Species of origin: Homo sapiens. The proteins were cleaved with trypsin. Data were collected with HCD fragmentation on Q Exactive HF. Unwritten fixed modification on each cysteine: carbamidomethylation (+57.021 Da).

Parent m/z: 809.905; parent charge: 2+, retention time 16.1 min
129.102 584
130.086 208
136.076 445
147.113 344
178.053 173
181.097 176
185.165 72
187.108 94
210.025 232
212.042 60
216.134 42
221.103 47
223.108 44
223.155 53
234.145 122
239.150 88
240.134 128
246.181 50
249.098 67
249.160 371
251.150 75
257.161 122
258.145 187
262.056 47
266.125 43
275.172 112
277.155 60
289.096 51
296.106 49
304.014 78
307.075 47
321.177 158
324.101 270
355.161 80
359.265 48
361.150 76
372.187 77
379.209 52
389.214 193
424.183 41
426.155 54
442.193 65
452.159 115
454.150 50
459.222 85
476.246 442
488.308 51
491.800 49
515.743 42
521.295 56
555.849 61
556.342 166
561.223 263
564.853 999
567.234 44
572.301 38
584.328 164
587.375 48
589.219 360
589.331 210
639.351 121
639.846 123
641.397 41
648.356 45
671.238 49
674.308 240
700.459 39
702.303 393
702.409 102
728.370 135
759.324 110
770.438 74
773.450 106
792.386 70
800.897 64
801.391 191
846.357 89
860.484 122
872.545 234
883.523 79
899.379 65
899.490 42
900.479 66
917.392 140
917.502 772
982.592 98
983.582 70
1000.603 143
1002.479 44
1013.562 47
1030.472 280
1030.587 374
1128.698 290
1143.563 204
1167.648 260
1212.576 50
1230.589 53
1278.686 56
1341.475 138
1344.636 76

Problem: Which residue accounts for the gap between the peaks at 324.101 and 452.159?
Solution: The residue mass of glutamine (Q) is 128.059, which matches the gap of 128.058.

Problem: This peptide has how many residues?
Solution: The peptide has 14 residues.

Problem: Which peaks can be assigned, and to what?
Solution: y1-18 = 129.102 | y1-17 = 130.086 | Imm-Y = 136.076 | y1 = 147.113 | internal HL-28 = 223.155 | internal HL = 251.150 | y2-18 = 257.161 | y2-17 = 258.145 | internal QH = 266.125 | y2 = 275.172 | internal CQ = 289.096 | a2 = 296.106 | b2 = 324.101 | y3-17 = 372.187 | internal QHL = 379.209 | y3 = 389.214 | internal CQH = 426.155 | b3 = 452.159 | y4-17 = 459.222 | y4 = 476.246 | b9^2 = 515.743 | a4 = 561.223 | y5-17 = 572.301 | y11^2 = 584.328 | b4 = 589.219 | y5 = 589.331 | y12-18^2 = 639.351 | y12-17^2 = 639.846 | y12^2 = 648.356 | a5 = 674.308 | b5 = 702.303 | y6 = 702.409 | y13^2 = 728.370 | b6 = 759.324 | y7 = 773.450 | precursor-18^2 = 800.897 | precursor-17^2 = 801.391 | b7 = 846.357 | y8 = 860.484 | b8-18 = 899.379 | y9-18 = 899.490 | y9-17 = 900.479 | b8 = 917.392 | y9 = 917.502 | a9 = 1002.479 | y10-17 = 1013.562 | b9 = 1030.472 | y10 = 1030.587 | b10 = 1143.563 | y11 = 1167.648 | b11-18 = 1212.576 | b11 = 1230.589 | y12-17 = 1278.686 | b12 = 1344.636

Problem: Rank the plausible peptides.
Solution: YCQHLGSALLSNQK (very high)

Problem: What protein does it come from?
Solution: Isoform 2 of NACHT, LRR and PYD domains-containing protein 7 (NLRP7, Q8WX94-2), residues 919 to 932.

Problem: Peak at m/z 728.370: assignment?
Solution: m/z 728.370 is assigned as y13^2, that is, the last 13 residues (CQHLGSALLSNQK), charge 2+.

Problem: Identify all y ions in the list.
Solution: y1, y2, y3, y4, y5, y6, y7, y8, y9, y10, y11, y12 and y13.

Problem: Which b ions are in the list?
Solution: b2, b3, b4, b5, b6, b7, b8, b9, b10, b11 and b12.